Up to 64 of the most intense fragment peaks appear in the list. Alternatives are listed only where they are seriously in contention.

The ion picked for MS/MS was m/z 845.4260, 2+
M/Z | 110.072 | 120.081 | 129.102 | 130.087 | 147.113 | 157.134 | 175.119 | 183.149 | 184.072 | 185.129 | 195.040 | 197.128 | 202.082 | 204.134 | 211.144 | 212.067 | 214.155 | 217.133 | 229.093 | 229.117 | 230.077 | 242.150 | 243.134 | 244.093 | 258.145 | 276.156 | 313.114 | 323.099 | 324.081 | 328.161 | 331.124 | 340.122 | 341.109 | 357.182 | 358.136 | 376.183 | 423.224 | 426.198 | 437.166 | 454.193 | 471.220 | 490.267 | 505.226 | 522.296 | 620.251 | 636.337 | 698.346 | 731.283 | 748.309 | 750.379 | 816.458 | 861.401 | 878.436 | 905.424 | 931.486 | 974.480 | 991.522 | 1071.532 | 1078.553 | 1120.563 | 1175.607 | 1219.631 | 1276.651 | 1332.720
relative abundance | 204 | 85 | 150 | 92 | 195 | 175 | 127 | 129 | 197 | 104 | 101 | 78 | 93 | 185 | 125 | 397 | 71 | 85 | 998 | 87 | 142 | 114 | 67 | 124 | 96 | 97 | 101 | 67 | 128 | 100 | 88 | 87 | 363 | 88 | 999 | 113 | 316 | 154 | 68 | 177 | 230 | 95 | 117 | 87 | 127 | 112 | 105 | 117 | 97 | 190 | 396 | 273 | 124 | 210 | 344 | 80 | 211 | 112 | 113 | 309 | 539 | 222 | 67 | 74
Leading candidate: NNELVELQNNVFEK
Certainty: very high
Modifications: none
Formula: C73H116N20O26
Explained intensity: 54%
Bond coverage: 12 of 13
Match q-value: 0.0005
Neutral mass: 1688.837 Da
Order not shown by the fragments: none
What each peak is: imm. F 120.081; y1-H2O 129.102; y1-NH3 130.087; y1 147.113; b2-NH3 212.067; internal LQ-CO 214.155; b2 229.093; internal VE 229.117; internal LQ 242.150; internal EL 243.134; internal NE 244.093; y2-H2O 258.145; y2 276.156; internal NNV 328.161; b3-H2O 340.122; b3-NH3 341.109; b3 358.136; y3 423.224; b4-NH3 454.193; b4 471.220; y4 522.296; y5 636.337; y6 750.379; y7 878.436; y8 991.522; y9 1120.563; y10 1219.631; y11 1332.720

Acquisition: The study covers Spodoptera frugiperda and Trichoplusia ni. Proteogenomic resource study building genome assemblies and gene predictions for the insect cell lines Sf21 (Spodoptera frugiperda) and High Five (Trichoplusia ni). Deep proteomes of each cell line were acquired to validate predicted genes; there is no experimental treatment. Conditions of this sample: strain: Sf21; material: cells; extract: tryptic peptides, high pH reversed-phase prefractionated; method: MaxQuant Andromeda peak list, HCD FTMS. The digestion used trypsin. Peaks come from MaxQuant's processed lists, in which most multiply charged fragments are given as 1+.